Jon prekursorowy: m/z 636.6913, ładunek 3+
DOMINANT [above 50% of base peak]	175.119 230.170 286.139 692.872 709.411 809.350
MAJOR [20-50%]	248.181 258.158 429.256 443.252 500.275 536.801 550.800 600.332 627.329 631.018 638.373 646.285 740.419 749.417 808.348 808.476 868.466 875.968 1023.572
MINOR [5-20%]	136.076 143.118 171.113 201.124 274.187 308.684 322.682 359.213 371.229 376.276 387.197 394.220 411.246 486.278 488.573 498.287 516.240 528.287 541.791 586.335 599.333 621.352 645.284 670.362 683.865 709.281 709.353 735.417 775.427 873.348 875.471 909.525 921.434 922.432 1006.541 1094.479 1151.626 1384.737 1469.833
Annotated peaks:
* 175.119 = y(1) +R
* 274.187 = y(2) +V
* 411.246 = y(3) +H
* 638.373 = y(5) +NL
* 709.411 = y(6) +A
* 808.476 = y(7) +V
* 909.525 = y(8) +T
* 1023.572 = y(9) +N
* 1151.626 = y(10) +Q
* 775.427 = y(13)^2 +REL
* 359.213 = b(1) +(tmt)-E
* 258.158 = b(2)^2 +R
* 322.682 = b(3)^2 +E
* 443.252 = b(5)^2 +LQ
* 500.275 = b(6)^2 +N
* 550.800 = b(7)^2 +T
* 600.332 = b(8)^2 +V
* 1384.737 = b(10) +AN
* 692.872 = b(10)^2
* 749.417 = b(11)^2 +L
* 394.220 = y(3)-NH3
* 621.352 = y(5)-NH3
* 1006.541 = y(9)-NH3
* 498.287 = b(2)-NH3
* 627.329 = b(3)-NH3
* 740.419 = b(4)-NH3
* 868.466 = b(5)-NH3
* 541.791 = b(7)-H2O^2
* 683.865 = b(10)-H2O^2
* 631.018 = prec-NH3^3
* 143.118 = internal VA-CO
* 171.113 = internal VA
* 201.124 = internal TV
* 230.170 = tag ion
Candidate sequences: {"(tmt)-ERELQNTVANLHVR": "99%"}
Modifications: a TMT 6/10/11-plex tag on the N-terminus
Mass error: -1.0 ppm
Share of listed intensity explained: 59%
Observed mass: 1907.052 Da
Stretches of unproven order: none

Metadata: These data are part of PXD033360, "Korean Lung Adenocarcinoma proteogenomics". Sample species: Homo sapiens. Experimental condition: material: lung tissue; clinical group: never-smoker lung adenocarcinoma without EGFR or ALK alteration; extract: tryptic peptides, high-pH reversed-phase fraction, global proteome; fraction: 13. Enzymatic digestion was performed using trypsin. Fragmentation was carried out by HCD, with Q Exactive as the instrument.